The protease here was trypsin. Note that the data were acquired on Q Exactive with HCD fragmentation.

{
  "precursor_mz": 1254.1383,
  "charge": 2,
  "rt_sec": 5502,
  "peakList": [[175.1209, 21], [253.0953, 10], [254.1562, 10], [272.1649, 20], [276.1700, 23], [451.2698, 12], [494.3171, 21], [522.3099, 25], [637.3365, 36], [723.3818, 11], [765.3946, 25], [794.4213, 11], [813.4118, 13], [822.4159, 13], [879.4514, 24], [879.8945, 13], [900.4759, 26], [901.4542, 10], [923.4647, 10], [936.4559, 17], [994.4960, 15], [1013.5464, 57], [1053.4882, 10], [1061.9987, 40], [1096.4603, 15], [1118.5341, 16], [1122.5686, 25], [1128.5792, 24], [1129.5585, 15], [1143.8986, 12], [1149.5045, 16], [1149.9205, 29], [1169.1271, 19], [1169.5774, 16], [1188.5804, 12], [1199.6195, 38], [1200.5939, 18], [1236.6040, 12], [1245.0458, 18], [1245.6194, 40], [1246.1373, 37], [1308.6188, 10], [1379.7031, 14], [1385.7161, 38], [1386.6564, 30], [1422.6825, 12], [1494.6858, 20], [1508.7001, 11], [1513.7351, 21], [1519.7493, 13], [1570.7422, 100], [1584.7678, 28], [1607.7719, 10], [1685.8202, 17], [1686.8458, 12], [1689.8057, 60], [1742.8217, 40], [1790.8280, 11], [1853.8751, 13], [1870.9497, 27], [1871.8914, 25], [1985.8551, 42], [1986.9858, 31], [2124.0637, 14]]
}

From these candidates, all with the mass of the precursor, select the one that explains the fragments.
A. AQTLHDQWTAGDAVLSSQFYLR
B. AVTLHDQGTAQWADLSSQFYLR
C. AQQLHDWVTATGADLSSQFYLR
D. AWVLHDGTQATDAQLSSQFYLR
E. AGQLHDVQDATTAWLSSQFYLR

B, i.e. AVTLHDQGTAQWADLSSQFYLR.

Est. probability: 0.99
Fragment ions:
- 175.1209: y1
- 253.0953: HD internal
- 272.1649: b3
- 451.2698: y3
- 522.3099: b5
- 637.3365: b6
- 765.3946: b7
- 794.4213: a8
- 813.4118: y6
- 822.4159: b8
- 923.4647: b9
- 994.4960: b10
- 1013.5464: y8
- 1053.4882: y18-NH3(2+)
- 1061.9987: y18(2+)
- 1118.5341: y19(2+)
- 1122.5686: b11
- 1128.5792: y9
- 1199.6195: y10
- 1245.6194: precursor-NH3(2+)
- 1308.6188: b12
- 1494.6858: b14
- 1513.7351: y12
- 1584.7678: y13
- 1607.7719: b15
- 1685.8202: y14
- 1742.8217: y15
- 1853.8751: y16-NH3